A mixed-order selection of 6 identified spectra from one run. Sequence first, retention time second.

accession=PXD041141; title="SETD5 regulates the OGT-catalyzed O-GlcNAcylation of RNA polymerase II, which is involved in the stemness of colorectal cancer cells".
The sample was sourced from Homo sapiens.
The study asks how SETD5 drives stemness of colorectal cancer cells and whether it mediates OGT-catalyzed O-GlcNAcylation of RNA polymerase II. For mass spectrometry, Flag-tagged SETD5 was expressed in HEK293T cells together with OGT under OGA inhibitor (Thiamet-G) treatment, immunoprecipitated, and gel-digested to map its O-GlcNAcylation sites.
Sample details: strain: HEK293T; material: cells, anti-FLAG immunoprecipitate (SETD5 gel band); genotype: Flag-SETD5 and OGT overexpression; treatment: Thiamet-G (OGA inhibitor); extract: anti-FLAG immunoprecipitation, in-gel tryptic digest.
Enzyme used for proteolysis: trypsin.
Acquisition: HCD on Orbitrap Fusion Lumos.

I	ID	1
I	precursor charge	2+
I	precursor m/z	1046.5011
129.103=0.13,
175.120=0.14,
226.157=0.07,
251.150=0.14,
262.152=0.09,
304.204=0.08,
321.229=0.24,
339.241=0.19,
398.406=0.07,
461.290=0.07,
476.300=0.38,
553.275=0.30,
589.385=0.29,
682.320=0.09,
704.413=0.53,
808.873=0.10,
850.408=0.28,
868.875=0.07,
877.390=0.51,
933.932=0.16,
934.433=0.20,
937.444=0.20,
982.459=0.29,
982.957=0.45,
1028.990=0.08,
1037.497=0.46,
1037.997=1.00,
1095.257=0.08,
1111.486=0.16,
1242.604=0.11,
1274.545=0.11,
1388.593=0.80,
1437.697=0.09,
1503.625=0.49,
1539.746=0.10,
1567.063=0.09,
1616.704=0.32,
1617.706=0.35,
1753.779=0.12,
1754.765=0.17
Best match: KPLHLDGGYC[Propionamide]SPAEGFSSR
Confidence in the match: good
Also possible: none found
Fragment annotation:
| m/z | ion |
|---|---|
| 1038.00 | parent-NH3 2+ |
| 1388.59 | y13 |
| 704.41 | b6 |
| 877.39 | y16 2+ |
| 1503.63 | y14 |
| 1037.50 | parent-H2O 2+ |
| 982.96 | y18 2+ isotope |
| 476.30 | b4 |
| 1617.71 | y15 isotope |
| 1616.70 | y15 |
| 553.28 | y5 |
| 589.39 | b5 |
| 982.46 | y18 2+ |
| 850.41 | y8 |
| 321.23 | b3-H2O |
| 934.43 | y17 2+ isotope |
| 937.44 | y9 |
| 339.24 | b3 |
| 1111.49 | y10 |
| 933.93 | y17 2+ |
| 251.15 | LH internal |
| 175.12 | y1 |
| 1753.78 | y16 |
| 1274.55 | y11 |
| 1242.60 | b11 |
| 1539.75 | b14 |
| 682.32 | y6 |
| 262.15 | y2 |
| 226.16 | b2 |
| 461.29 | PLHL internal |
| 868.88 | y16-NH3 2+ |
RT (min): 22.9

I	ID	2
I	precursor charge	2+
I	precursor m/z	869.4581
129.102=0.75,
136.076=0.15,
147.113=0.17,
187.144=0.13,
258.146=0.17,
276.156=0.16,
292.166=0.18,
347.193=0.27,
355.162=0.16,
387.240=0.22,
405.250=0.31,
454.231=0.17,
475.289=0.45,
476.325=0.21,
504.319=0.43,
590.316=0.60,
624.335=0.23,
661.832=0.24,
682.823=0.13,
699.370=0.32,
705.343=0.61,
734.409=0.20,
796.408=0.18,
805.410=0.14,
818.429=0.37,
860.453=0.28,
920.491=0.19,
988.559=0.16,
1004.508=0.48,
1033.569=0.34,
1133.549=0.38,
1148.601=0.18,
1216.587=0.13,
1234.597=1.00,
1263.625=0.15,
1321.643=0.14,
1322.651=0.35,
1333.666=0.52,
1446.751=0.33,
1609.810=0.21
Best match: KYLVTEWLN[Deamidated]DKAEK
Confidence in the match: firm
Also possible: none found
Fragment annotation:
| m/z | ion |
|---|---|
| 1234.60 | y10 |
| 129.10 | y1-H2O |
| 705.34 | y6 |
| 590.32 | y5 |
| 1333.67 | y11 |
| 1004.51 | y8 |
| 475.29 | y4 |
| 504.32 | b4 |
| 1133.55 | y9 |
| 818.43 | y7 |
| 1033.57 | b8 |
| 1446.75 | y12 |
| 405.25 | b3 |
| 860.45 | parent-H2O 2+ |
| 347.19 | y3 |
| 387.24 | b3-H2O |
| 1609.81 | y13 |
| 476.33 | a4 |
| 734.41 | b6 |
| 920.49 | b7 |
| 1148.60 | b9 |
| 292.17 | b2 |
| 796.41 | b13 2+ |
| 147.11 | y1 |
| 258.15 | y2-H2O |
| 276.16 | y2 |
| 136.08 | imm(Y) |
| 1263.63 | b10 |
| 805.41 | y13 2+ |
| 1216.59 | y10-H2O |
RT (min): 27.9

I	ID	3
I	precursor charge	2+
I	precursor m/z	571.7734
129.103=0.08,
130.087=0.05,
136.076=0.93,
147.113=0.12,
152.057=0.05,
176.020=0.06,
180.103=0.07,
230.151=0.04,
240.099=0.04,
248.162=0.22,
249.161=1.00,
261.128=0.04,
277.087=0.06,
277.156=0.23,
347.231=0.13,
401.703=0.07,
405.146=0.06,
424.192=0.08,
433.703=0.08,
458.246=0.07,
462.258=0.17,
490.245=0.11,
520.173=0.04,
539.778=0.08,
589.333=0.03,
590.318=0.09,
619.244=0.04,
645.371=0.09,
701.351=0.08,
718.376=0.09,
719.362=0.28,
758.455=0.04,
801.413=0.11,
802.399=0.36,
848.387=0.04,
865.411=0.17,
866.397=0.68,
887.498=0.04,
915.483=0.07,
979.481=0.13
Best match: YLM[Oxidation]EQN[Deamidated]VTK
Confidence in the match: firm
Also possible: none found
Fragment annotation:
| m/z | ion |
|---|---|
| 249.16 | a2 |
| 136.08 | imm(Y) |
| 866.40 | y7 |
| 802.40 | y7-CH4SO |
| 719.36 | y6 |
| 277.16 | b2 |
| 248.16 | y2 |
| 462.26 | y4 |
| 979.48 | y8 |
| 347.23 | y3 |
| 147.11 | y1 |
| 490.25 | y8 2+ |
| 590.32 | y5 |
| 129.10 | y1-H2O |
| 433.70 | y7 2+ |
| 424.19 | b3 |
| 701.35 | y6-H2O |
| 539.78 | parent-CH4SO 2+ |
| 401.70 | y7-CH4SO 2+ |
| 915.48 | y8-CH4SO |
| 458.25 | y8-CH4SO 2+ |
| 277.09 | M[Oxidation]E internal |
| 405.15 | M[Oxidation]EQ internal |
| 130.09 | y1-NH3 |
| 520.17 | M[Oxidation]EQN[Deamidated] internal |
| 848.39 | y7-H2O |
| 261.13 | LM[Oxidation] internal |
| 230.15 | y2-H2O |
RT (min): 14.5

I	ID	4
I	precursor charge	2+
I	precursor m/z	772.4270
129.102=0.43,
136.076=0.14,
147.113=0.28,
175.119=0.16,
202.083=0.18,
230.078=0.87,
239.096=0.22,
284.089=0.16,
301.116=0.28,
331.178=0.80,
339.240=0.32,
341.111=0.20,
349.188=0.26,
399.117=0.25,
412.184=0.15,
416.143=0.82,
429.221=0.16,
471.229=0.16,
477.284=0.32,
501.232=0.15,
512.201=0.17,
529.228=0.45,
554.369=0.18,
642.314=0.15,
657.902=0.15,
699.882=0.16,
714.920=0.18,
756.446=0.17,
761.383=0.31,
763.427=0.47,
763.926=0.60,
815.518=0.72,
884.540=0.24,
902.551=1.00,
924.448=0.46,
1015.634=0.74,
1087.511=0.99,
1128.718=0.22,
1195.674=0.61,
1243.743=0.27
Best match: DNADLLSPLKKW[Oxidation]K
Confidence in the match: good
Also possible: none found
Fragment annotation:
| m/z | ion |
|---|---|
| 902.55 | y7 |
| 230.08 | b2 |
| 416.14 | b4 |
| 331.18 | y2-H2O |
| 1015.63 | y8 |
| 815.52 | y6 |
| 1195.67 | b11 |
| 763.93 | parent-H2O 2+ isotope |
| 763.43 | parent-H2O 2+ |
| 529.23 | b5 |
| 129.10 | y1-H2O |
| 339.24 | PLK internal |
| 477.28 | y3 |
| 301.12 | b3 |
| 147.11 | y1 |
| 1243.74 | y10 |
| 349.19 | y2 |
| 399.12 | b4-NH3 |
| 884.54 | y7-H2O |
| 1128.72 | y9 |
| 714.92 | y12 2+ |
| 202.08 | a2 |
| 512.20 | b5-NH3 |
| 284.09 | b3-NH3 |
| 642.31 | b6 |
| 657.90 | y11 2+ |
| 501.23 | a5 |
RT (min): 25.4

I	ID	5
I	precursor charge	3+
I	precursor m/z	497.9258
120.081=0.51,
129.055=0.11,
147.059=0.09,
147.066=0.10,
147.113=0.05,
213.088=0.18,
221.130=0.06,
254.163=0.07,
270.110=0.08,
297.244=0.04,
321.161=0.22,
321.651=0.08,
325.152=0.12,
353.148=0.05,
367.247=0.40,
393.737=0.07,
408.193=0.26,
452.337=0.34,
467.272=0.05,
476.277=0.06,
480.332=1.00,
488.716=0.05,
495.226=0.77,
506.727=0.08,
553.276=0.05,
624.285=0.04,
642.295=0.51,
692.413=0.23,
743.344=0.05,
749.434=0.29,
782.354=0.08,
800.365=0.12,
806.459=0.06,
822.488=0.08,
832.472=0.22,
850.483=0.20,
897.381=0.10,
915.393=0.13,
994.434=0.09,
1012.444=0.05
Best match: RPLLPDGTFSSC[Propionamide]K
Confidence in the match: good
Also possible: none found
Fragment annotation:
| m/z | ion |
|---|---|
| 480.33 | b4 |
| 495.23 | y4 |
| 642.30 | y5 |
| 120.08 | imm(F) |
| 367.25 | b3 |
| 452.34 | a4 |
| 749.43 | b7 |
| 408.19 | y3 |
| 692.41 | b6 |
| 832.47 | b8-H2O |
| 321.16 | y2 |
| 850.48 | b8 |
| 213.09 | PD internal |
| 915.39 | y8 |
| 800.37 | y7 |
| 897.38 | y8-H2O |
| 994.43 | y9-H2O |
| 506.73 | y9 2+ |
| 782.35 | y7-H2O |
| 270.11 | PDG internal |
| 321.65 | y5 2+ |
| 822.49 | a8 |
| 254.16 | b2 |
| 1012.44 | y9 |
| 147.11 | y1 |
| 743.34 | y6 |
| 624.29 | y5-H2O |
RT (min): 23.6

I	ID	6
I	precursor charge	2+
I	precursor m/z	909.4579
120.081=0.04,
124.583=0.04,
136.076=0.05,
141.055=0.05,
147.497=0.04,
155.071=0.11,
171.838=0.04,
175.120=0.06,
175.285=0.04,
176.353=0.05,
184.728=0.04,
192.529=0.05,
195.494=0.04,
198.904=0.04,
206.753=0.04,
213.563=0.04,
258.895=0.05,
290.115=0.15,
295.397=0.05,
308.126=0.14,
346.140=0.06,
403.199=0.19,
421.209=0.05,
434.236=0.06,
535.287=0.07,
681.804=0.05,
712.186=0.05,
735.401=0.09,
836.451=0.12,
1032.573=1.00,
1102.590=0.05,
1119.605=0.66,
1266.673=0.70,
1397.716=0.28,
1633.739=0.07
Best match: GYSLMFSPVTSLTTASR
Confidence in the match: firm
Also possible: none found
Fragment annotation:
| m/z | ion |
|---|---|
| 1032.57 | y10 |
| 1266.67 | y12 |
| 1119.61 | y11 |
| 1397.72 | y13 |
| 403.20 | b4-H2O |
| 290.12 | b3-H2O |
| 308.13 | b3 |
| 836.45 | y8 |
| 735.40 | y7 |
| 535.29 | y5 |
| 175.12 | y1 |
| 434.24 | y4 |
| 421.21 | b4 |
| 136.08 | imm(Y) |
| 120.08 | imm(F) |
RT (min): 43.4